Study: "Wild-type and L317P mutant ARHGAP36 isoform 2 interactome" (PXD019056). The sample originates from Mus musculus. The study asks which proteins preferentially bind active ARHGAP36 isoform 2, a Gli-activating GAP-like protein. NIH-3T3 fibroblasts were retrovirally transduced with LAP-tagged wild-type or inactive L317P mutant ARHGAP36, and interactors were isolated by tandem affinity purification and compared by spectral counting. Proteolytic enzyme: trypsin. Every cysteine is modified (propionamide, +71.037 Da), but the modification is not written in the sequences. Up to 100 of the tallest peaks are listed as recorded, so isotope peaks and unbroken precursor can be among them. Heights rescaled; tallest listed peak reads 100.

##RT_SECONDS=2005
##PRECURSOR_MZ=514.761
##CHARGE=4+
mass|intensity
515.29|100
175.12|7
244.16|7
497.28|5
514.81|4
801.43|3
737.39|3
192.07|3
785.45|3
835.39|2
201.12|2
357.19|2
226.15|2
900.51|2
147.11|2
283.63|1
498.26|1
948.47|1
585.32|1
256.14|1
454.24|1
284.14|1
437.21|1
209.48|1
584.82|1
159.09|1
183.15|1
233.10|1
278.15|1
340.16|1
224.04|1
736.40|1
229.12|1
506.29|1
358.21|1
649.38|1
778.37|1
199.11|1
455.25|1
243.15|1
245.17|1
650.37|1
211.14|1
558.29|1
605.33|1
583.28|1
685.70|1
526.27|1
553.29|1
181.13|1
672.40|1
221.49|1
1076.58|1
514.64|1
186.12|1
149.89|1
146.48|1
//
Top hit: KNNPEPWNKLGPNEQYK
Est. probability: 99%
Alternatives: none found
Modified residues: none | Calculated mass: 2055.0174 Da | Bond coverage: 10 of 16 | Protein: Cytochrome c oxidase subunit NDUFA4 (Ndufa4, Q62425) | Protein's organism: Mus musculus | Measured neutral mass: 2055.015 Da | Stretches of unproven order: K1-N2, P6-N8, P12-N13, E14-Y16
Fragment annotation: 147.11 y1, 284.14 y4^2, 778.37 y6, 835.39 y7, 948.47 y8, 1076.58 y9, 243.15 b2, 357.19 b3, 454.24 b4, 583.28 b5, 340.16 b3-NH3, 437.21 b4-NH3, 283.63 b5-NH3^2, 159.09 W immonium, 455.25 b4 iso1